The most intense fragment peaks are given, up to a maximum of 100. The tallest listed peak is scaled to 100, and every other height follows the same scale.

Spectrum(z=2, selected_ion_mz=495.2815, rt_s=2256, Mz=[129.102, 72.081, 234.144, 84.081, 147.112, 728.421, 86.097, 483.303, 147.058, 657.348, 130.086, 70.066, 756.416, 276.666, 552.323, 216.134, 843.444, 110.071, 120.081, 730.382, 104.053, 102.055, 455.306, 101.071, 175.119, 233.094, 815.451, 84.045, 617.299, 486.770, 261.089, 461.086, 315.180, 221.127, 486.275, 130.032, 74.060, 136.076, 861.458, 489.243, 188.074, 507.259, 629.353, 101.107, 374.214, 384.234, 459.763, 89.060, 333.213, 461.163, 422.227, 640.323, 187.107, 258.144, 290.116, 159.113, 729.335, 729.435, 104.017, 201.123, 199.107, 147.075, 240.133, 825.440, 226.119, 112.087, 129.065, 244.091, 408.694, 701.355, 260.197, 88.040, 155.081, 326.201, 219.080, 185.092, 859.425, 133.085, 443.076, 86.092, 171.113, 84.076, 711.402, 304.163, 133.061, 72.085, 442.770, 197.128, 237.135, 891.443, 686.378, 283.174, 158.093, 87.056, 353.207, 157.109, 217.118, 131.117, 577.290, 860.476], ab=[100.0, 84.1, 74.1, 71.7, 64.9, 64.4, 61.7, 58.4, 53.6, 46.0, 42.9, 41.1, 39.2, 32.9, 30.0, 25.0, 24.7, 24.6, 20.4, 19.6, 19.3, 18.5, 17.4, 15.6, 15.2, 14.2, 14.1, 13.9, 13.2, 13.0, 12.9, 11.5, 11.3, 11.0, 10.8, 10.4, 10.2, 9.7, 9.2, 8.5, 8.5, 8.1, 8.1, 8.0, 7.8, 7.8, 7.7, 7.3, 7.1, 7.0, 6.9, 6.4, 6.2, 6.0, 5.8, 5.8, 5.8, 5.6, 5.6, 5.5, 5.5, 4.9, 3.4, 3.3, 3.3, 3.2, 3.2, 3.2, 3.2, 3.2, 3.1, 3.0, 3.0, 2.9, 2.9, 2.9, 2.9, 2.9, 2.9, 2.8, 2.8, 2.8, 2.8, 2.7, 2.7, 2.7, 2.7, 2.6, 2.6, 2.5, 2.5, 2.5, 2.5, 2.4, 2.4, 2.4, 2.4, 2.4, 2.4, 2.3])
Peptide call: RLNVC(+71.04)VSK, 0.90
Monoisotopic mass: 988.5488 Da
Precursor mass error: -0.3 ppm
Share of listed intensity explained: 60%
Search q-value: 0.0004
Residues the ladder does not order: R1-N3
Fragment ions: 147.112 y1; 234.144 y2; 333.213 y3; 507.259 y4; 384.234 b3; 483.303 b4; 657.348 b5; 756.416 b6; 843.444 b7; 422.227 b7++; 129.102 y1-H2O; 130.086 y1-NH3; 216.134 y2-H2O; 217.118 y2-NH3; 489.243 y4-H2O; 640.323 b5-NH3; 825.440 b7-H2O; 455.306 a4; 629.353 a5; 728.421 a6; 815.451 a7; 486.275 precursor-H2O++; 486.770 precursor-NH3++; 159.113 int VS-CO; 187.107 int VS; 72.081 immonium V; 84.081 immonium K-NH3; 86.097 immonium L/I; 87.056 immonium N; 101.107 immonium K; 112.087 immonium R-NH3

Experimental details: Taxon: Mus musculus. Conditions of this sample: strain: Pkd1 flox/flox; Pax8rtTA; TetOCre; material: primary kidney cell culture; extract: anti-Anks3 immunoprecipitate, 75 kDa gel band. The digesting enzyme was trypsin. These spectra were measured on Q Exactive Plus.